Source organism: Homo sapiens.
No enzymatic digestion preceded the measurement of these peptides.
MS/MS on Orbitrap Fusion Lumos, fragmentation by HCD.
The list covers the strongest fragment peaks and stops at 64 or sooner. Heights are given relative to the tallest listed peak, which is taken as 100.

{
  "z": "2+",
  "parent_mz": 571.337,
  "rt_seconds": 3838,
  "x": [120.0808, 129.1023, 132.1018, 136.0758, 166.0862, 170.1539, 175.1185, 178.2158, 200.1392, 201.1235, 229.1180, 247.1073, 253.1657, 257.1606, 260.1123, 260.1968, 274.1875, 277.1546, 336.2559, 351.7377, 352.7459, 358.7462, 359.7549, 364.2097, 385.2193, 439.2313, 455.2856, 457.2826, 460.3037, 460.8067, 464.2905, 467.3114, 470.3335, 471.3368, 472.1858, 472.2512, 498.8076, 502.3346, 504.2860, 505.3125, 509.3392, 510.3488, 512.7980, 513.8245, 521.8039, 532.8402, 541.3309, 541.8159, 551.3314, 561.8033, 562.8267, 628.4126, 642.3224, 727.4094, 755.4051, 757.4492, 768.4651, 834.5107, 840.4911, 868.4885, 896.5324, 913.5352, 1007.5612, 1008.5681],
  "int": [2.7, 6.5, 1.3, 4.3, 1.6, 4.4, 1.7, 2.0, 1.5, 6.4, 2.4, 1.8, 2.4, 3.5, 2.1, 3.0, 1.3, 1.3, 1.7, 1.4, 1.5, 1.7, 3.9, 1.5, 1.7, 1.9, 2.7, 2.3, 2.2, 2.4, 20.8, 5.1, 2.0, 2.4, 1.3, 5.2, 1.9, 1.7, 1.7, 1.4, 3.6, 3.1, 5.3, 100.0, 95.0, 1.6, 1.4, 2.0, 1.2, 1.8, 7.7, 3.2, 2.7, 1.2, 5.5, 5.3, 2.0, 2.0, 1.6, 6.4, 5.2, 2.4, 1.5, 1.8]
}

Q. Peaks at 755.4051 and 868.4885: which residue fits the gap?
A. The gap equals 113.0834 and corresponds to leucine or isoleucine (L/I), which has a residue mass of 113.0841.

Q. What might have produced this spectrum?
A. DLREQILRV
Confidence in the match: very strong
Next best: -

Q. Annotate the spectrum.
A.
ion	m/z
a2	201.12
b2	229.12
y2-NH3	257.16
y2	274.19
b3	385.22
y7²⁺	457.28
b8-NH3²⁺	504.29
y8-NH3²⁺	505.31
b8²⁺	512.80
y8²⁺	513.82
p-NH3²⁺	562.83
y5	628.41
b5	642.32
a6	727.41
b6	755.41
y6	757.45
a7	840.49
b7	868.49
y7-NH3	896.53
b8-NH3	1007.56
b8-NH3 iso1	1008.57

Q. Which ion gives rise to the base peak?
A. That's y8²⁺ at m/z 513.8245, in other words the last 8 residues (LREQILRV), charge 2+.